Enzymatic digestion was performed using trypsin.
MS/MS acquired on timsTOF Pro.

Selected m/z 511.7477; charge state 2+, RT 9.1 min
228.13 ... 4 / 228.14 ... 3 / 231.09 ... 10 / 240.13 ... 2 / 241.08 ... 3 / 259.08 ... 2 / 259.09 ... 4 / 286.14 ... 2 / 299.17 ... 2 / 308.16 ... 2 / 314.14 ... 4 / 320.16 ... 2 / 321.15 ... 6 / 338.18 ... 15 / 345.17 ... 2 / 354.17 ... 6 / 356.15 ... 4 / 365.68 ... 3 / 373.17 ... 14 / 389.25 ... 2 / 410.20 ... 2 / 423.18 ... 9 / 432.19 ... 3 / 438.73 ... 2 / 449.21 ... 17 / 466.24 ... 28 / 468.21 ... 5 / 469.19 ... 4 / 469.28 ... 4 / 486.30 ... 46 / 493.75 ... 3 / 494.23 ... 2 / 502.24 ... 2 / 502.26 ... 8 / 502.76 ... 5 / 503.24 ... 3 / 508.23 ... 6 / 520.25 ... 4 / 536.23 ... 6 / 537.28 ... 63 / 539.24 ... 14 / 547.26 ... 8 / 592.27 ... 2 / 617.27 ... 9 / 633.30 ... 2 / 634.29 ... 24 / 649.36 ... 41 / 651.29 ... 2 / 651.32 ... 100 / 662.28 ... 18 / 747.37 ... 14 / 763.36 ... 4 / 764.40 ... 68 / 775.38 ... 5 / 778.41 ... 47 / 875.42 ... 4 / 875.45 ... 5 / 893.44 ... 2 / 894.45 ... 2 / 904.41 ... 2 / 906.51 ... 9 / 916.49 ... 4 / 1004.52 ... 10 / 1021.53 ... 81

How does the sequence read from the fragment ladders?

Precursor record: m/z 511.7477 | charge 2+ | neutral mass 1021.481 Da.

y fragments, read from the C-terminus, starting with one water and one proton (19.018):
y2 338.18: +319.16 = a mass that would fit R + Y
y3 466.24: +128.06 = Q
y4 537.28: +71.04 = A
y5 651.32: +114.04 = N
y6 764.40: +113.08 = L/I
y7 893.44: +129.04 = E
How far from the last y ion to MH+? 129.05 = E

Reading, N- to C-terminus: EELNAQ{319.16} (unresolved stretches are given as masses). Leu and Ile weigh the same, so both are written L.

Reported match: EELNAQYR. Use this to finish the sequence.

YR accounts for the 319.16 gap (calc. 319.164).
Its calculated mass is 1021.483 Da, and the precursor gives 1021.481.

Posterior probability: 0.99
Peaks accounted for: internal LN (228.13), a(2)+ (231.09), b(2)-H2O+ (241.08), b(2)+ (259.09), internal LNA (299.17), internal NAQ (314.14), y(2)-NH3+ (321.15), y(2)+ (338.18), b(3)-H2O+ (354.17), y(3)+ (466.24), b(4)-H2O+ (468.21), b(4)-NH3+ (469.19), y(4)-NH3+ (520.25), y(4)+ (537.28), b(5)-H2O+ (539.24), y(5)-NH3+ (634.29), y(5)+ (651.32), y(6)-NH3+ (747.37), y(6)+ (764.40), y(7)+ (893.44), y(7)+ iso1 (894.45)